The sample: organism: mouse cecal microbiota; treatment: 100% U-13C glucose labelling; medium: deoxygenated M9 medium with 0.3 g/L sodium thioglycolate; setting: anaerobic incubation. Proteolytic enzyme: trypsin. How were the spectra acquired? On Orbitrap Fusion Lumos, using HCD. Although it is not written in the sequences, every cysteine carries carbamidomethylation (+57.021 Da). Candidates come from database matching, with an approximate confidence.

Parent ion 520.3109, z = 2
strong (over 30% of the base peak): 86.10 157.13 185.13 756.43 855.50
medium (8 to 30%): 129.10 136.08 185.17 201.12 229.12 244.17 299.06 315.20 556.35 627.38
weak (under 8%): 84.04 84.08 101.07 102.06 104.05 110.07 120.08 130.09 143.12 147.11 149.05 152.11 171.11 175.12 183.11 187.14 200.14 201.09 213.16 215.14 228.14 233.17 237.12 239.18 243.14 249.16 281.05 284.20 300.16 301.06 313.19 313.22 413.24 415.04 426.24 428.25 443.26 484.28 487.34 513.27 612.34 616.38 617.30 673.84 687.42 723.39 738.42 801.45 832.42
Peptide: AIVEAIQAPK
Est. probability: 0.99
PTMs: none
Calculated monoisotopic mass: 1038.6073 Da
Precursor mass error: -0.1 ppm
Precursor neutral mass: 1038.607 Da
Order taken from the database: A1-I2
What each peak is: [(147.11, "y1"), (244.17, "y2"), (315.20, "y3"), (443.26, "y4"), (556.35, "y5"), (627.38, "y6"), (756.43, "y7"), (855.50, "y8"), (428.25, "y8²⁺"), (185.13, "b2"), (284.20, "b3"), (413.24, "b4"), (484.28, "b5"), (129.10, "y1-H2O"), (130.09, "y1-NH3"), (426.24, "y4-NH3"), (738.42, "y7-H2O"), (157.13, "a2"), (185.17, "internal IV-CO"), (201.09, "internal EA"), (201.12, "internal VE-CO"), (213.16, "internal IV"), (229.12, "internal VE"), (300.16, "internal VEA"), (313.19, "internal AIQ"), (84.04, "immonium E-H2O"), (84.08, "immonium K-NH3"), (86.10, "immonium L/I"), (101.07, "immonium Q"), (102.06, "immonium E")]